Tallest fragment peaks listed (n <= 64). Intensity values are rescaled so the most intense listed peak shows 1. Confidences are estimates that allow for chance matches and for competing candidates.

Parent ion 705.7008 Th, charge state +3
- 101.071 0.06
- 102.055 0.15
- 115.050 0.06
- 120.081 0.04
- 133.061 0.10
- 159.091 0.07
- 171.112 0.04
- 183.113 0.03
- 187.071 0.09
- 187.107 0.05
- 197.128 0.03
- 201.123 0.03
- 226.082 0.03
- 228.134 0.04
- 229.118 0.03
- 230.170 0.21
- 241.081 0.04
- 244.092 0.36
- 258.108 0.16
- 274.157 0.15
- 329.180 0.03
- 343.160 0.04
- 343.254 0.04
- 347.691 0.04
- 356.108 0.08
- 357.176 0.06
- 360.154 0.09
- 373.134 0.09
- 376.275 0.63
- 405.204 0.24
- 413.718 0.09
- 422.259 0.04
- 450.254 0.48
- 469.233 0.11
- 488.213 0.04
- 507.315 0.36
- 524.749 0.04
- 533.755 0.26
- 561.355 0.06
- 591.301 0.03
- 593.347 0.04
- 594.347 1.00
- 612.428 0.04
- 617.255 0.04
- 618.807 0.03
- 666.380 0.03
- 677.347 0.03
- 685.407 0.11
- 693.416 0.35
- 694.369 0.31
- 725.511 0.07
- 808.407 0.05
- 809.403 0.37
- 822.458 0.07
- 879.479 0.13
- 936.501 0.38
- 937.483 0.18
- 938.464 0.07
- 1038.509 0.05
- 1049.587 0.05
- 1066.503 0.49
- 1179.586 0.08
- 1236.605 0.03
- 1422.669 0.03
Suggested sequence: [+229.1629]-GYPFDQEIGGEVSMK[+229.1629], probability 99%
Explained intensity: 76% | Protein: Uncharacterized protein (DQK91_02230, A0A6P1ZN31) | Location: 50-64 | Observed mass: 2114.081 Da
Peak labels: {"101.071": "imm(Q)", "102.055": "imm(E)", "115.050": "internal-GG", "120.081": "imm(F)", "171.112": "internal-IG", "187.071": "internal-GE", "187.107": "internal-VS", "201.123": "internal-EV-CO", "228.134": "internal-IGG", "229.118": "internal-EV", "230.170": "cleaved tag", "244.092": "internal-DQ", "258.108": "internal-QE", "343.160": "internal-GGEV", "357.176": "internal-EIGG", "360.154": "internal-PFD", "373.134": "internal-DQE", "376.275": "y_1", "422.259": "a_2", "450.254": "b_2", "488.213": "internal-PFDQ", "507.315": "y_2", "594.347": "y_3", "617.255": "internal-PFDQE", "666.380": "a_4", "693.416": "y_4", "694.369": "b_4", "809.403": "b_5", "822.458": "y_5", "879.479": "y_6", "936.501": "y_7", "1038.509": "a_7", "1049.587": "y_8", "1066.503": "b_7", "1179.586": "b_8", "1236.605": "b_9", "1422.669": "b_11"}

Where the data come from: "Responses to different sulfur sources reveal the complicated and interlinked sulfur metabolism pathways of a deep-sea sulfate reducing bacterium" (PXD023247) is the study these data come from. Derived from Oceanidesulfovibrio marinus. Sample details: run type: fraction series; strain: CS1; material: cells. Enzyme: trypsin. Fragmentation was carried out by HCD, with Q Exactive Plus as the instrument.